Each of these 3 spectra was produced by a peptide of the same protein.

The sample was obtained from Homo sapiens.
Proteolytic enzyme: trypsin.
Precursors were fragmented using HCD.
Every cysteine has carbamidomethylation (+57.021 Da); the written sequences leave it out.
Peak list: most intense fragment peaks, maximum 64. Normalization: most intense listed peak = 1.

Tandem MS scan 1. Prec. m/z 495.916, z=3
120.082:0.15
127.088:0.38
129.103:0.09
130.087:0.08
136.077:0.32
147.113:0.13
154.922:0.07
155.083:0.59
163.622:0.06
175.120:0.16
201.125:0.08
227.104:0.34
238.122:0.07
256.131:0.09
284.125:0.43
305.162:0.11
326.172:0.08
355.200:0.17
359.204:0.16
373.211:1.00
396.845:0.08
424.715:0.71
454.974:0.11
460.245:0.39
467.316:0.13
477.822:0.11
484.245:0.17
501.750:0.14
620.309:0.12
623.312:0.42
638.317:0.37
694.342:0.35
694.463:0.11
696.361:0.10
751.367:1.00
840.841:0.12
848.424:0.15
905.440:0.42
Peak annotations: {"y1 +K": 147.113, "y3 +PE": 373.211, "y4 +S": 460.245, "y5 +Y": 623.312, "y6 +A": 694.342, "y7 +G": 751.367, "y8 +P": 848.424, "y8^2": 424.715, "y9 +G": 905.440, "y10^2 +P": 501.750, "b2 +GP": 155.083, "b3 +E": 284.125, "b5 +VT": 484.245, "b7 +PG": 638.317, "y1-H2O": 129.103, "y1-NH3": 130.087, "y3-H2O": 355.200, "b7-H2O": 620.309, "a2": 127.088, "a3": 256.131, "int VT": 201.125, "int PE": 227.104, "int PEV": 326.172, "imm(Y)": 136.077}
Peptide call: GPEVTPGPGAYSPEK - 99%

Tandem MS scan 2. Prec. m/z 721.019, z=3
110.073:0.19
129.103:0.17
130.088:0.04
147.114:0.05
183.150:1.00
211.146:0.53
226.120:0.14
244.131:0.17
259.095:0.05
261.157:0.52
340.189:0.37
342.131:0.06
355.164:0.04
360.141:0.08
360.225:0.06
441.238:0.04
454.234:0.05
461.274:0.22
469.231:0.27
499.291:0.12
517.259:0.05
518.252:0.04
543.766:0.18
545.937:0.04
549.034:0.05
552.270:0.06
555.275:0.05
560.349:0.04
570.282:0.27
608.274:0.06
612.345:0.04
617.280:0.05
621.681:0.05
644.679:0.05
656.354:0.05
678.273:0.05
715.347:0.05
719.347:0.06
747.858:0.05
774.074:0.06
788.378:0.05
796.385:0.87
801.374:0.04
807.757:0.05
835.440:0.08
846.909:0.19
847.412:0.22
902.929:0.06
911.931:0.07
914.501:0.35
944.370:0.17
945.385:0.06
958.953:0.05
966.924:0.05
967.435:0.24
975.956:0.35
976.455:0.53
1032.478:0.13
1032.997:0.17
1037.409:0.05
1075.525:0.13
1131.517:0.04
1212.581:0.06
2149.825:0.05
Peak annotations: {"y1 +K": 147.114, "y2 +N": 261.157, "y3 +V": 360.225, "y4 +T": 461.274, "y5 +V": 560.349, "y9": 1075.525, "y10 +H": 1212.581, "y13^2 +PGA": 719.347, "y14^2 +G": 747.858, "y15^2 +P": 796.385, "y16^2 +T": 846.909, "y18^2 +EE": 975.956, "b2 +PL": 211.146, "b3 +E": 340.189, "b4 +E": 469.231, "b5 +T": 570.282, "b11^2": 543.766, "y1-H2O": 129.103, "y1-NH3": 130.088, "y2-NH3": 244.131, "y18-NH3^2": 967.435, "b5-H2O": 552.270, "a2": 183.150, "a4": 441.238, "prec-NH3^3": 715.347, "int PGA": 226.120, "int EE": 259.095, "int EET-H2O": 342.131, "int EET": 360.141, "imm(H)": 110.073, "y16^2+i": 847.412, "y18^2+i": 976.455}
Peptide call: PLEETPGPGAHCPEQ(deam)VTVNK - 99%

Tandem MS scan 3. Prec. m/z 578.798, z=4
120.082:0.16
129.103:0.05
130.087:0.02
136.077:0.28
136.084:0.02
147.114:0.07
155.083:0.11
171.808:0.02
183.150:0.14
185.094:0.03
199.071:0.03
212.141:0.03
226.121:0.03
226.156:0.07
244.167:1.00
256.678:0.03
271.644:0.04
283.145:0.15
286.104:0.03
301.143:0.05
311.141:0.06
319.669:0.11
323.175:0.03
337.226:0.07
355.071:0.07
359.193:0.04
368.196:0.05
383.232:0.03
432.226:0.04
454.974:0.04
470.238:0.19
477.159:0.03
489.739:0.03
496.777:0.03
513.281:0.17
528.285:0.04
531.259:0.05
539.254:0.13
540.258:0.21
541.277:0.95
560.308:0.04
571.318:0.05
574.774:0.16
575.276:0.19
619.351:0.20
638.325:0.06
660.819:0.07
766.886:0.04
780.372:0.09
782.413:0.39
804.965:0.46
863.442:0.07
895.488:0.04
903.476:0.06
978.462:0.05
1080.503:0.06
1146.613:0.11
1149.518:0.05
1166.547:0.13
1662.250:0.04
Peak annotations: {"y1 +K": 147.114, "y2 +P": 244.167, "y3 +D": 359.193, "y5 +FL": 619.351, "y6 +Y": 782.413, "y7 +I": 895.488, "y8^2 +P": 496.777, "y10 +PG": 1146.613, "b4": 470.238, "b5 +A": 541.277, "b6 +P": 638.325, "b6^2": 319.669, "b7^2 +P": 368.196, "b8 +Q": 863.442, "b8^2": 432.226, "b9 +D": 978.462, "b9^2": 489.739, "b10^2 +T": 540.258, "b11 +S": 1166.547, "b13^2 +PG": 660.819, "y1-H2O": 129.103, "y1-NH3": 130.087, "y2-H2O": 226.156, "b10-H2O^2": 531.259, "b11-NH3": 1149.518, "b11-H2O^2": 574.774, "a5": 513.281, "int PG": 155.083, "int PS": 185.094, "int PQ": 226.121, "int YF-CO": 283.145, "int YF": 311.141, "int PPQ": 323.175, "int PGPIY": 528.285, "int YFLD": 539.254, "imm(F)": 120.082, "imm(Y)": 136.077, "b11-H2O^2+i": 575.276}
Peptide call: RPSEAPPQDTSPGPIYFLDPK - 99%

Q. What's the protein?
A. Protein CIMAP1D (CIMAP1D, Q3SX64).

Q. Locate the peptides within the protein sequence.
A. RPSEAPPQDTSPGPIYFLDPK (75-95), GPEVTPGPGAYSPEK (117-131), PLEETPGPGAHCPEQVTVNK (233-252).

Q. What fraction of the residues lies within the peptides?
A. 56 of its 289 residues (19%).